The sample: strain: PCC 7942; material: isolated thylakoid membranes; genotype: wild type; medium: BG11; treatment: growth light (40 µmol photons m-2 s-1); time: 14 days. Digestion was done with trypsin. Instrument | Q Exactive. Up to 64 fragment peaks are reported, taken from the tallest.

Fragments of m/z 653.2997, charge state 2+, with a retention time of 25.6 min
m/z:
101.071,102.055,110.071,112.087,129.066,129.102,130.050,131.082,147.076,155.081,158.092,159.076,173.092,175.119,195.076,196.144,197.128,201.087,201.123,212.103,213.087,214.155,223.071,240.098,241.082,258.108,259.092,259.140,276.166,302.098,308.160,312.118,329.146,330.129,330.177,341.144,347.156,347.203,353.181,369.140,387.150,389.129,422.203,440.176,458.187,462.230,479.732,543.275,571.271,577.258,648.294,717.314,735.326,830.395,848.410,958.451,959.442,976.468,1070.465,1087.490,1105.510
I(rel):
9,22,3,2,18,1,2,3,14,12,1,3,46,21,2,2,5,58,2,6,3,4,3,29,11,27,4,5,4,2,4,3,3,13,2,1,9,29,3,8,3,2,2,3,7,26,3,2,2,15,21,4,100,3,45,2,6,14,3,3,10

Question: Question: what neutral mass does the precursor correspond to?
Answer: Subtract 1.00728 from the m/z and multiply the result by 2: 1304.585 Da.

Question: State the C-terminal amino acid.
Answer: R, arginine.

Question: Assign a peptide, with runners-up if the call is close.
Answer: AEEQISADDATR
Confidence: 99%

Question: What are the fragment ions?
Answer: 101.07 immonium Q; 102.06 immonium E; 112.09 immonium R-NH3; 131.08 internal-SA-CO; 158.09 y_1-NH3; 159.08 internal-SA; 173.09 a_2; 175.12 y_1; 201.09 b_2; 201.12 internal-IS; 240.10 internal-EQ-H2O; 241.08 internal-EE-H2O; 258.11 internal-EQ; 259.09 internal-EE; 259.14 y_2-NH3; 276.17 y_2; 302.10 internal-ADD; 312.12 b_3-H2O; 330.13 b_3; 330.18 y_3-NH3; 347.20 y_3; 369.14 internal-EEQ-H2O; 387.15 internal-EEQ; 389.13 internal-SADD; 440.18 b_4-H2O; 458.19 b_4; 462.23 y_4; 479.73 y_9-H2O++; 543.28 a_5; 571.27 b_5; 577.26 y_5; 648.29 y_6; 717.31 y_7-H2O; 735.33 y_7; 830.40 y_8-H2O; 848.41 y_8; 958.45 y_9-H2O; 959.44 y_9-NH3; 976.47 y_9; 1087.49 y_10-H2O; 1105.51 y_10